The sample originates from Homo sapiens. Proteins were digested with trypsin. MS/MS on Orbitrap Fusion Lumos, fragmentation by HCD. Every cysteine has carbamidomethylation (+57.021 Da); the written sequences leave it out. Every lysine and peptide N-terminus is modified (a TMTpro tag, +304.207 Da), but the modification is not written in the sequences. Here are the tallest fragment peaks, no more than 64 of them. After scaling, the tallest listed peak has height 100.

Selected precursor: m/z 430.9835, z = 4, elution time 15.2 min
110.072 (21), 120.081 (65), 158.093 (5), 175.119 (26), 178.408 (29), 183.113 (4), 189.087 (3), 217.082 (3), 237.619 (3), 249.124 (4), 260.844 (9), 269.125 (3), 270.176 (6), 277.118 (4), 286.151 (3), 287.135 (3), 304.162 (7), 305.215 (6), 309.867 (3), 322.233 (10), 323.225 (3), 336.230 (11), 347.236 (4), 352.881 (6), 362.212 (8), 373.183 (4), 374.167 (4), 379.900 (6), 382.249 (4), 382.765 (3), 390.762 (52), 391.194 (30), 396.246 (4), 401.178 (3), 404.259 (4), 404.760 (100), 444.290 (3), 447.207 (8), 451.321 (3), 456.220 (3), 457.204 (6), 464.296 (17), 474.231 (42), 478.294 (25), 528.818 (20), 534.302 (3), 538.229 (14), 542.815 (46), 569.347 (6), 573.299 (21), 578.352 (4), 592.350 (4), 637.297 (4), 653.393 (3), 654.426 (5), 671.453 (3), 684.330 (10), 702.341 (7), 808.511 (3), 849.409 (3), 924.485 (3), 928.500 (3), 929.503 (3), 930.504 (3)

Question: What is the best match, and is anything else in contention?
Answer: RPLHFEVM[+15.9949]SER
Estimated confidence: near certain, 99%

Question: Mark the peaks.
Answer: 110.072 imm H, 120.081 imm F, 158.093 y1-17, 175.119 y1, 189.087 int. SE-28, 217.082 int. SE, 249.124 int. FE-28, 270.176 b4^3+, 277.118 int. FE, 286.151 y2-18, 287.135 y2-17, 304.162 y2, 305.215 cleaved tag, 336.230 b3^2+, 362.212 b6^3+, 373.183 y3-18, 374.167 y3-17, 391.194 y3, 396.246 b4-17^2+, 404.760 b4^2+, 457.204 y7^2+, 474.231 y4-64, 478.294 b5^2+, 534.302 b6-17^2+, 538.229 y4, 542.815 b6^2+, 573.299 y5-64, 592.350 b7^2+, 637.297 y5, 654.426 b3-17, 671.453 b3, 702.341 y6-64, 808.511 b4, 849.409 y7-64